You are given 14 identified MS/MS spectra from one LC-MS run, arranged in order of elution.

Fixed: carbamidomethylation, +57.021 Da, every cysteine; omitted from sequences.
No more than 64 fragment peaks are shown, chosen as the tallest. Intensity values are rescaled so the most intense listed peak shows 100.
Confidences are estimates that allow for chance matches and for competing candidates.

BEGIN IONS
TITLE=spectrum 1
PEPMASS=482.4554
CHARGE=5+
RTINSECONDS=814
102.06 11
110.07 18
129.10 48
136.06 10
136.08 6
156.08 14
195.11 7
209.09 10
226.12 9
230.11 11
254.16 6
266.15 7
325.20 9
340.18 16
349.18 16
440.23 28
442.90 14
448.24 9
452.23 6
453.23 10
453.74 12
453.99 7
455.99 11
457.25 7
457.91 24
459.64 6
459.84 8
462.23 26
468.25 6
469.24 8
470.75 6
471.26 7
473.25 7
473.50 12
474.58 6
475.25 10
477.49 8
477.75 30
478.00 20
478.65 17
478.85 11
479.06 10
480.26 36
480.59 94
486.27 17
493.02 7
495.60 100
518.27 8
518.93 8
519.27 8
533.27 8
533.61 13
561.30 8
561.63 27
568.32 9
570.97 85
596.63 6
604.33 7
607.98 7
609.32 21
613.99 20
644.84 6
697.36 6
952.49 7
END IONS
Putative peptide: RPADKEPEPRKREEGQESRL as its M+1 isotope
Confidence in the match: probable, 90%
Other possibilities: n/a
Calculated monoisotopic mass: 2406.2364 Da
Annotated peaks: 102.06 = E immonium, 254.16 = b2, 325.20 = b3, 340.18 = b6-H2O^2+, 349.18 = b6^2+, 440.23 = b4, 453.23 = b8-H2O^2+, 462.23 = b8^2+, 478.65 = prec-H2O^5+, 478.85 = prec-NH3^5+, 479.06 = prec-NH3^5+ 13C, 480.26 = int(PEPR), 486.27 = y4-H2O, 495.60 = y12^3+, 568.32 = b5, 570.97 = y14^3+, 613.99 = y15^3+, 697.36 = b6, 952.49 = b16^2+

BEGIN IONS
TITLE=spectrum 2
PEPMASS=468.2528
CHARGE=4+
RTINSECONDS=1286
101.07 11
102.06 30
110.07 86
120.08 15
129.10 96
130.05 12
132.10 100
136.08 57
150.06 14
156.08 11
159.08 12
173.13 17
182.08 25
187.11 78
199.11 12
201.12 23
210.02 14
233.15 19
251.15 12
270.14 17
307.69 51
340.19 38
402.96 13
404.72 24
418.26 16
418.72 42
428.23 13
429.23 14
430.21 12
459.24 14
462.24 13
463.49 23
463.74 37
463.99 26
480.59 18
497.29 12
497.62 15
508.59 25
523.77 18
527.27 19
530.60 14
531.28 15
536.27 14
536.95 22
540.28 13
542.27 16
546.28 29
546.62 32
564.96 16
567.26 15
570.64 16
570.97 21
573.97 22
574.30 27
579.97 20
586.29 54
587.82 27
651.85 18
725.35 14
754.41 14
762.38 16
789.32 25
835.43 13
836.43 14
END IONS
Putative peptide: GEKRDLHSKNKDDLTL as its M+1 isotope
Confidence in the match: probable, 90%
Other possibilities: n/a
Calculated monoisotopic mass: 1867.9752 Da
Annotated peaks: 102.06 = E immonium, 110.07 = H immonium, 132.10 = y1, 159.08 = a2, 233.15 = y2, 418.72 = b7^2+, 462.24 = b8^2+, 463.74 = prec-NH3^4+, 463.99 = prec-NH3^4+ 13C, 508.59 = b13^3+, 546.28 = b14^3+, 546.62 = b14^3+ 13C, 574.30 = b10-H2O^2+, 579.97 = b15^3+, 586.29 = b5, 762.38 = b13^2+

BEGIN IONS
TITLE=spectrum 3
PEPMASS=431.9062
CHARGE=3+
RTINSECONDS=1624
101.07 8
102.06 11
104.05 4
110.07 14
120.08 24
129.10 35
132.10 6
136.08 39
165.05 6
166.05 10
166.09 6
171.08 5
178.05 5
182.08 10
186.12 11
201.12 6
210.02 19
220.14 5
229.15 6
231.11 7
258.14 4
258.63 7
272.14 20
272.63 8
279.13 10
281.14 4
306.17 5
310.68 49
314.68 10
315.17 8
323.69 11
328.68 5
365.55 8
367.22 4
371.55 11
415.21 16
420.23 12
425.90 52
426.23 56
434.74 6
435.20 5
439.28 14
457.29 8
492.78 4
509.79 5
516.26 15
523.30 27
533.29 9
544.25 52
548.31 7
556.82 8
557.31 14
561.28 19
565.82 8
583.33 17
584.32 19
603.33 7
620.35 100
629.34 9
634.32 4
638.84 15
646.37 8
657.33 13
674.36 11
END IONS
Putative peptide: QFRELPGRKY
Confidence in the match: secure, 99%
Other possibilities: n/a
Calculated monoisotopic mass: 1292.6990 Da
Annotated peaks: 101.07 = a1, 102.06 = E immonium, 120.08 = F immonium, 136.08 = Y immonium, 182.08 = y1, 272.14 = b4-H2O^2+, 272.63 = b4-NH3^2+, 281.14 = b4^2+, 310.68 = y5^2+, 328.68 = b5-H2O^2+, 367.22 = y6^2+, 415.21 = b3-NH3, 425.90 = prec-H2O^3+, 426.23 = prec-NH3^3+, 439.28 = int(PGRK), 492.78 = b8^2+, 509.79 = y8^2+, 523.30 = y4, 544.25 = b4-NH3, 548.31 = b9-NH3^2+, 556.82 = b9^2+, 561.28 = b4, 583.33 = y9^2+, 603.33 = y5-NH3, 620.35 = y5, 646.37 = a5, 657.33 = b5-NH3, 674.36 = b5

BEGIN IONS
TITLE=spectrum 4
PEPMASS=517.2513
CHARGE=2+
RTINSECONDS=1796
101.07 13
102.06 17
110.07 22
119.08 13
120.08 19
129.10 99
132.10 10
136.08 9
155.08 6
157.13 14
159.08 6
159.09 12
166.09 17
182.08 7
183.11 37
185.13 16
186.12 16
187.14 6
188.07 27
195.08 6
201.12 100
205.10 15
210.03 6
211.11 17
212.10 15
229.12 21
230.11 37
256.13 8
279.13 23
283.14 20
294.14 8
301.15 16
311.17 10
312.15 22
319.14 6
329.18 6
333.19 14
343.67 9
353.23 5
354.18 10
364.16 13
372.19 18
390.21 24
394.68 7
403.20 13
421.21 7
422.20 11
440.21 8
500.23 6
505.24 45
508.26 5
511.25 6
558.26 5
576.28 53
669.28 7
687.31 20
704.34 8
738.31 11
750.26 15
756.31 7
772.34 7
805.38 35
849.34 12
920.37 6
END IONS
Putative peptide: EVTQAN[Deamidated]GKW
Confidence in the match: secure, 99%
Other possibilities: n/a
Calculated monoisotopic mass: 1032.4876 Da
Annotated peaks: 101.07 = Q immonium, 102.06 = a1, 159.09 = W immonium, 186.12 = int(GK), 201.12 = a2, 205.10 = y1, 211.11 = b2-H2O, 212.10 = int(TQ-H2O), 229.12 = b2, 230.11 = int(TQ), 283.14 = int(TQA-H2O), 301.15 = int(TQA), 311.17 = int(VTQ-H2O), 312.15 = b3-H2O, 329.18 = int(VTQ), 333.19 = y2, 372.19 = int(AN[Deamidated]GK), 390.21 = y3, 394.68 = y7-NH3^2+, 403.20 = y7^2+, 440.21 = b4-H2O, 505.24 = y4, 511.25 = b5-H2O, 576.28 = y5, 687.31 = y6-NH3, 704.34 = y6, 805.38 = y7

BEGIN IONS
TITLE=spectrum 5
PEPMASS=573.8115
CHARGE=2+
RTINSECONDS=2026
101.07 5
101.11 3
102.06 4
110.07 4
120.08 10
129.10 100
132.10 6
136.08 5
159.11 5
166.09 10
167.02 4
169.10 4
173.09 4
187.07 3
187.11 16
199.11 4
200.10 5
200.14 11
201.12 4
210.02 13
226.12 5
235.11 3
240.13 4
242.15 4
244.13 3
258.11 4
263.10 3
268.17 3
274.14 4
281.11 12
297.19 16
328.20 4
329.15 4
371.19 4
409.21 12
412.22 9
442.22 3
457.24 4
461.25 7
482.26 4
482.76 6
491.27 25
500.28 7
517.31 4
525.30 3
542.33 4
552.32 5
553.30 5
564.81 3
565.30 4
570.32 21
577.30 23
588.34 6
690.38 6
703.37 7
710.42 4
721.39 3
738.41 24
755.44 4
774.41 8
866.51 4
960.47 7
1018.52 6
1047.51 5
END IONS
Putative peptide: KAQELPAKDF
Confidence in the match: secure, 99%
Other possibilities: n/a
Calculated monoisotopic mass: 1145.6081 Da
Annotated peaks: 101.07 = Q immonium, 101.11 = a1, 102.06 = E immonium, 120.08 = F immonium, 166.09 = y1, 200.14 = b2, 263.10 = y2-H2O, 281.11 = y2, 297.19 = int(PAK), 328.20 = b3, 329.15 = int(AQE), 371.19 = int(QEL), 409.21 = y3, 412.22 = int(PAKD), 457.24 = b4, 482.26 = b9-H2O^2+, 482.76 = b9-NH3^2+, 491.27 = b9^2+, 552.32 = b5-H2O, 553.30 = b5-NH3, 564.81 = prec-H2O^2+, 565.30 = prec-NH3^2+, 570.32 = b5, 577.30 = y5, 690.38 = y6, 710.42 = a7, 721.39 = b7-NH3, 738.41 = b7, 866.51 = b8, 1018.52 = y9

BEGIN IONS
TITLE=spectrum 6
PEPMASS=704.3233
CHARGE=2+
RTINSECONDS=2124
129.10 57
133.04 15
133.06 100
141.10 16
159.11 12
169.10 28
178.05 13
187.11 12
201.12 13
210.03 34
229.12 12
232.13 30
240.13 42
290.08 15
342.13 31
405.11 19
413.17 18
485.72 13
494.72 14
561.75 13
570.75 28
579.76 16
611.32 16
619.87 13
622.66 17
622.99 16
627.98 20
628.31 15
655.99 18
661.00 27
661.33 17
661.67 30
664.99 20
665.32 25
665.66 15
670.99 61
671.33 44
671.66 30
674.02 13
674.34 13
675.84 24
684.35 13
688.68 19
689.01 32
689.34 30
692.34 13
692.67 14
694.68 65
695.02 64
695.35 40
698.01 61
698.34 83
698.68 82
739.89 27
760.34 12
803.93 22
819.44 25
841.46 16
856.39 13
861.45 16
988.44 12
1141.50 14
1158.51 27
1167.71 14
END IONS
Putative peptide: QKVCEDLDTSVN
Confidence in the match: probable, 85%
Other possibilities: n/a
Calculated monoisotopic mass: 1406.6348 Da
Annotated peaks: 133.04 = C(cam) immonium, 133.06 = y1, 232.13 = y2, 240.13 = b2-NH3, 485.72 = b8-H2O^2+, 494.72 = b8^2+, 579.76 = b10-H2O^2+, 856.39 = b7-NH3, 988.44 = b8, 1158.51 = b10-H2O

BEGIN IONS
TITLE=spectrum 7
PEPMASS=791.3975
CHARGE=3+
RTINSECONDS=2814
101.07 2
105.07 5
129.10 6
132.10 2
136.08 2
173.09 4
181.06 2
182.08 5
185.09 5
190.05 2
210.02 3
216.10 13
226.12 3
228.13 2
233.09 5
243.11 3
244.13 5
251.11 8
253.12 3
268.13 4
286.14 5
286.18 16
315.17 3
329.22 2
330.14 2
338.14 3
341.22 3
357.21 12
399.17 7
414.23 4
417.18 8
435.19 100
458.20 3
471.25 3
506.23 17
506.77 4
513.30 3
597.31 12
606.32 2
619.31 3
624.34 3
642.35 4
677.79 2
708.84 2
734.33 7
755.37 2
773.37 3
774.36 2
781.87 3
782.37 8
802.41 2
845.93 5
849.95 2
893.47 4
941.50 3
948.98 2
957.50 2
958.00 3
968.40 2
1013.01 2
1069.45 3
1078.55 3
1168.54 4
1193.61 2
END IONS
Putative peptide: SQNQQSSGAAGPTGKNEEKIQVL as its M+1 isotope
Confidence in the match: probable, 90%
Other possibilities: n/a
Calculated monoisotopic mass: 2370.1775 Da
Annotated peaks: 101.07 = Q immonium, 132.10 = y1, 216.10 = b2, 330.14 = b3, 341.22 = y3-H2O, 458.20 = b4, 849.95 = y17^2+, 893.47 = y18^2+, 948.98 = y19-NH3^2+, 957.50 = y19^2+, 958.00 = y19^2+ 13C, 1013.01 = y20-NH3^2+, 1078.55 = y21^2+

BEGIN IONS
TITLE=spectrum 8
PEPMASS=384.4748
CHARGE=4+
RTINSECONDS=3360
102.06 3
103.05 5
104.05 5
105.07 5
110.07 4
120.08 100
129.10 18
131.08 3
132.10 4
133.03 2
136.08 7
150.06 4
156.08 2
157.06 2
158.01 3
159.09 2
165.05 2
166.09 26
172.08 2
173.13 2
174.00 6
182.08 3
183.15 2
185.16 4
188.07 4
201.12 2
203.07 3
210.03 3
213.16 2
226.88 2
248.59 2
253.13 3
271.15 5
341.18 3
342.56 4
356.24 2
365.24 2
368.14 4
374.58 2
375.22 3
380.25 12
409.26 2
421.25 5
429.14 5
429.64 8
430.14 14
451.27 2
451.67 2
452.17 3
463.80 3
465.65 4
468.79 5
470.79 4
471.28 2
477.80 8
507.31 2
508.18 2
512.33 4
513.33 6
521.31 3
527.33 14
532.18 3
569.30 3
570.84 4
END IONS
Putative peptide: NRLKNSKIVISDF as its M+1 isotope
Confidence in the match: secure, 99%
Other possibilities: n/a
Calculated monoisotopic mass: 1532.8675 Da
Annotated peaks: 120.08 = F immonium, 166.09 = y1, 173.13 = int(IS-CO), 185.16 = int(IV-CO), 201.12 = int(IS), 203.07 = int(SD), 213.16 = int(IV), 271.15 = b2, 356.24 = a3, 421.25 = b7^2+, 468.79 = b8-H2O^2+, 477.80 = b8^2+, 512.33 = b4, 513.33 = b4 13C, 527.33 = b9^2+

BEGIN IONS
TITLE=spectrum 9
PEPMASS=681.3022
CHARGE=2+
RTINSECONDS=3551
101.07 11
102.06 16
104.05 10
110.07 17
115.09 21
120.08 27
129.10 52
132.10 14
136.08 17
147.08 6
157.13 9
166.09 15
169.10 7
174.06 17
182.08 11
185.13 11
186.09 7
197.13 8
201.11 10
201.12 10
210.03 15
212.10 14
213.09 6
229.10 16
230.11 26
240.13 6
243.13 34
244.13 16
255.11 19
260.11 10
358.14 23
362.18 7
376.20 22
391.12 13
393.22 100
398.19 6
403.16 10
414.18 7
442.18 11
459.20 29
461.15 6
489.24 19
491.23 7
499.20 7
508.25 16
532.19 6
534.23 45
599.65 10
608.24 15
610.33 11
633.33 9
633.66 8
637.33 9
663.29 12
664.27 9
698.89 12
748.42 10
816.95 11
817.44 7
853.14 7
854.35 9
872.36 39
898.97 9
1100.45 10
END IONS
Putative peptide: KDEPSDEAPMEL as its M+1 isotope
Confidence in the match: probable, 85%
Other possibilities: n/a
Calculated monoisotopic mass: 1359.5864 Da
Annotated peaks: 102.06 = E immonium, 104.05 = M immonium, 132.10 = y1, 243.13 = y2-H2O, 244.13 = b2, 489.24 = y4, 854.35 = b8-H2O, 872.36 = b8, 1100.45 = b10

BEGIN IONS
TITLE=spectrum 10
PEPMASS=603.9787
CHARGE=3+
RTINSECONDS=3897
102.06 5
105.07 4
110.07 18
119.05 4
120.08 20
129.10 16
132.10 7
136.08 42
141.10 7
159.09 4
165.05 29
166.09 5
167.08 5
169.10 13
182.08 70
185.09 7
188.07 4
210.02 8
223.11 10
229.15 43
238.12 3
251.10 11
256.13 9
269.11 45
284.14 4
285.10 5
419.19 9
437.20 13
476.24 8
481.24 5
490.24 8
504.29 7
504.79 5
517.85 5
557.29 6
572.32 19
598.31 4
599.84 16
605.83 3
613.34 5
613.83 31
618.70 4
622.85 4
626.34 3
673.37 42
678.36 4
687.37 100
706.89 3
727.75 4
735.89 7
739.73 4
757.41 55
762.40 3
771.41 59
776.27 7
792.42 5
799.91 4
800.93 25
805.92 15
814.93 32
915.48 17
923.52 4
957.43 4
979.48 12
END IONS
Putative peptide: EGRITGTGRQGIFPASY
Confidence in the match: probable, 90%
Other possibilities: n/a
Calculated monoisotopic mass: 1808.9169 Da
Annotated peaks: 102.06 = a1, 120.08 = F immonium, 136.08 = Y immonium, 141.10 = int(PA-CO), 169.10 = int(PA), 182.08 = y1, 238.12 = int(PAS-H2O), 251.10 = y2-H2O, 256.13 = int(PAS), 269.11 = y2, 419.19 = y4-H2O, 437.20 = y4, 557.29 = b11^2+, 613.83 = b12^2+, 678.36 = b13-H2O^2+, 687.37 = b13^2+, 735.89 = b14^2+, 771.41 = b15^2+, 805.92 = b16-H2O^2+, 814.93 = b16^2+

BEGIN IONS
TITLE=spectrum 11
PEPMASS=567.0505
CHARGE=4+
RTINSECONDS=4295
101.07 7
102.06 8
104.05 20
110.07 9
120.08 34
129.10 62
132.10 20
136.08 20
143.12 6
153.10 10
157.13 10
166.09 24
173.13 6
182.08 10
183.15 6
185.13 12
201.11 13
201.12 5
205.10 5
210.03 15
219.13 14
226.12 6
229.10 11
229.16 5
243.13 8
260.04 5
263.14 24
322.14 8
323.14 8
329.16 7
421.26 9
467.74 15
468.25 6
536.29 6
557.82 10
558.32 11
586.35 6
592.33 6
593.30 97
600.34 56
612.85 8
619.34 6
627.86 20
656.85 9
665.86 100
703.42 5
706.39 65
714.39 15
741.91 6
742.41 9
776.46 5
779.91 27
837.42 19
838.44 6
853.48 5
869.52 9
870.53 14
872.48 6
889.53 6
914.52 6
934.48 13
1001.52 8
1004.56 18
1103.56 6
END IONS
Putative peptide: KVIKREGTGTEMPMIGDRVF as its M+1 isotope
Confidence in the match: probable, 90%
Other possibilities: n/a
Calculated monoisotopic mass: 2263.1817 Da
Annotated peaks: 102.06 = E immonium, 104.05 = M immonium, 120.08 = F immonium, 166.09 = y1, 201.11 = int(MP-CO), 229.10 = int(MP), 329.16 = int(GDR), 421.26 = y3, 467.74 = y8^2+, 536.29 = y4, 593.30 = y5, 600.34 = b11^2+, 656.85 = b12-H2O^2+, 665.86 = b12^2+, 706.39 = y6, 714.39 = b13^2+, 779.91 = b14^2+, 837.42 = y7, 934.48 = y8

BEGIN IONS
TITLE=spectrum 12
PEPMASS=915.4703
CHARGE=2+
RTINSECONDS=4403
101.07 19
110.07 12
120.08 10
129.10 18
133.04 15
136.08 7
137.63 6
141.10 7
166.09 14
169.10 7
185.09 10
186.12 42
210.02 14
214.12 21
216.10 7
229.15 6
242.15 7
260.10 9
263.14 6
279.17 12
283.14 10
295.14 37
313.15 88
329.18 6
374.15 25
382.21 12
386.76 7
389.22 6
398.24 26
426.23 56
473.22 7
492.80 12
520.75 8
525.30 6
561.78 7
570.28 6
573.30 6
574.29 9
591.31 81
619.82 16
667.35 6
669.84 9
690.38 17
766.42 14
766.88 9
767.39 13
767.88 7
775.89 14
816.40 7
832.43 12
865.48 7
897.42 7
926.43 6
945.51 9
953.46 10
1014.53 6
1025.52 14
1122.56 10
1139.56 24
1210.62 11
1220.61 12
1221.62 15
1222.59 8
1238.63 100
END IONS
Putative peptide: NVCVSKQHSVVPSQIF as its M+1 isotope
Confidence in the match: secure, 99%
Other possibilities: n/a
Calculated monoisotopic mass: 1827.9302 Da
Annotated peaks: 101.07 = Q immonium, 110.07 = H immonium, 120.08 = F immonium, 133.04 = C(cam) immonium, 166.09 = y1, 185.09 = int(PS), 186.12 = a2, 214.12 = b2, 216.10 = int(SQ), 242.15 = int(QI), 260.10 = int(VC), 279.17 = y2, 295.14 = int(PSQ-H2O), 313.15 = int(PSQ), 329.18 = int(SQI), 374.15 = b3, 389.22 = y3-H2O, 426.23 = int(PSQI), 473.22 = b4, 520.75 = b9^2+, 570.28 = b10^2+, 573.30 = y5-H2O, 574.29 = y5-NH3, 591.31 = y5, 619.82 = b11^2+, 690.38 = y6, 766.88 = b14-H2O^2+, 767.39 = b14-H2O^2+ 13C, 775.89 = b14^2+, 816.40 = b7, 832.43 = b15^2+, 953.46 = b8, 1139.56 = b10, 1220.61 = b11-H2O, 1221.62 = b11-H2O 13C, 1238.63 = b11

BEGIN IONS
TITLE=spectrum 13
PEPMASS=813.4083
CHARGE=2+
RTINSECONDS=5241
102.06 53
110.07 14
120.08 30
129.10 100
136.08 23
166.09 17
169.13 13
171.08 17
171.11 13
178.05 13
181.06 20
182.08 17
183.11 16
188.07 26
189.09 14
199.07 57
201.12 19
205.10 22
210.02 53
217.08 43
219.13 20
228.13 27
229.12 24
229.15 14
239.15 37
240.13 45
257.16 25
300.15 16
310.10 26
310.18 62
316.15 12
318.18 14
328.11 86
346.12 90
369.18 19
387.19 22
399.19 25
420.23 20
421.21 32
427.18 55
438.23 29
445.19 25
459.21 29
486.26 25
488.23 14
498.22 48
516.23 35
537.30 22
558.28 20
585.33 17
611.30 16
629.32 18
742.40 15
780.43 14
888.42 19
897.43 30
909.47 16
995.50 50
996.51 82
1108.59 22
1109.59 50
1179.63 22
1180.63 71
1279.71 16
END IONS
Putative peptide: ESEVAISEELVQKY as its M+2 isotope
Confidence in the match: secure, 99%
Other possibilities: n/a
Calculated monoisotopic mass: 1622.8039 Da
Annotated peaks: 102.06 = a1, 136.08 = Y immonium, 171.11 = int(VA), 182.08 = y1, 183.11 = int(IS-H2O), 189.09 = a2, 199.07 = b2-H2O, 201.12 = int(IS), 217.08 = b2, 228.13 = int(VQ), 229.12 = int(EV), 257.16 = int(QK), 300.15 = int(EVA), 310.18 = y2, 316.15 = int(SEV), 328.11 = b3-H2O, 346.12 = b3, 387.19 = int(SEVA), 420.23 = y3-H2O, 421.21 = y3-NH3, 427.18 = b4-H2O, 438.23 = y3, 445.19 = b4, 459.21 = int(ISEE), 488.23 = a5, 498.22 = b5-H2O, 516.23 = b5, 537.30 = y4, 611.30 = b6-H2O, 629.32 = b6, 995.50 = y8, 996.51 = y8 13C, 1108.59 = y9, 1109.59 = y9 13C, 1179.63 = y10, 1180.63 = y10 13C

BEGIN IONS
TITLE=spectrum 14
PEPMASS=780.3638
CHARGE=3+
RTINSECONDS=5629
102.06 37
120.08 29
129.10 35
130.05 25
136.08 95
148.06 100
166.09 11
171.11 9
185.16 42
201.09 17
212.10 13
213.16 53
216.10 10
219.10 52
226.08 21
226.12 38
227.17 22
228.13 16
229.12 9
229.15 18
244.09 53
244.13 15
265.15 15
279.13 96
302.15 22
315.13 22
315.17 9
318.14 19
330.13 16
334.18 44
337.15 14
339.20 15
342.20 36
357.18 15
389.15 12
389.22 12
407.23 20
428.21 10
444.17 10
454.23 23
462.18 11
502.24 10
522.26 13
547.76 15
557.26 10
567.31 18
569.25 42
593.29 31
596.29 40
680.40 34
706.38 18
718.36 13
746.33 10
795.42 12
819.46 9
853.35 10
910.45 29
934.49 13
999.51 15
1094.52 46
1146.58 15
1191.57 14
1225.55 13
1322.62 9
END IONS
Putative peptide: LVEPQIDDPNSNLEEAINEAE
Confidence in the match: secure, 99%
Other possibilities: n/a
Calculated monoisotopic mass: 2338.0812 Da
Annotated peaks: 102.06 = E immonium, 130.05 = y1-H2O, 148.06 = y1, 185.16 = a2, 201.09 = y2-H2O, 213.16 = b2, 219.10 = y2, 315.13 = int(NEA), 315.17 = int(SNL), 330.13 = y3-H2O, 339.20 = int(PQI), 342.20 = b3, 357.18 = int(QID), 444.17 = y4-H2O, 454.23 = int(VEPQ), 462.18 = y4, 557.26 = y5-H2O, 567.31 = b5, 569.25 = int(PQIDD), 680.40 = b6, 795.42 = b7, 910.45 = b8, 1322.62 = b12

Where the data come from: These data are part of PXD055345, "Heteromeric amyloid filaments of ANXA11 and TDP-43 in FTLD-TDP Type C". Source species: Homo sapiens. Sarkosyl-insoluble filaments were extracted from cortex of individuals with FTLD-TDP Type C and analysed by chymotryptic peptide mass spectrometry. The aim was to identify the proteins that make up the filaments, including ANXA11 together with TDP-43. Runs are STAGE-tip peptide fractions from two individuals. Sample details: material: prefrontal cortex, sarkosyl-insoluble filament extract; clinical group: FTLD-TDP type C; extract: sarkosyl-insoluble, chymotrypsin digest; fraction: 1. The digestion used chymotrypsin. MS2 spectra: HCD, acquired on Q Exactive Plus.